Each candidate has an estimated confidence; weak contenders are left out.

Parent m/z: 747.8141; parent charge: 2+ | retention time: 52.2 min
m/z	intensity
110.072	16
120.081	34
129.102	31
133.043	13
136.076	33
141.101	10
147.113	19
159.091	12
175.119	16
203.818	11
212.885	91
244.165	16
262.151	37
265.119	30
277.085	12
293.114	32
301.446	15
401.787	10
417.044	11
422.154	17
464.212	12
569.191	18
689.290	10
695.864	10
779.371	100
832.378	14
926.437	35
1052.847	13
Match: YEEM[Oxidation]FPAFSDSR (0.99)
Mods: oxidation on M4 | Theoretical neutral mass: 1493.6133 Da | Precursor mass error: +0.2 ppm | Share of listed intensity explained: 55% | Measured neutral mass: 1493.614 Da
Ions assigned: 120.081: F immonium, 136.076: Y immonium, 175.119: y1, 262.151: y2, 265.119: a2, 277.085: int EM[Oxidation], 293.114: b2, 422.154: b3, 464.212: y4, 569.191: b4, 779.371: y7, 926.437: y8

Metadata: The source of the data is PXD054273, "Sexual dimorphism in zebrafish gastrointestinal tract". The sample is from Danio rerio. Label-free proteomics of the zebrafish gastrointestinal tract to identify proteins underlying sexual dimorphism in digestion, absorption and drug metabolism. GI tract homogenized in 1% SDS with sonication; proteins run ~2 cm into 12% SDS-PAGE, in-gel reduction, alkylation and trypsin digestion; peptides extracted with formic acid/acetonitrile; label-free LC-MS/MS on Q Exactive HF. Sample details: material: gastrointestinal tract. Proteins were digested with trypsin. MS/MS on Q Exactive HF, fragmentation by HCD.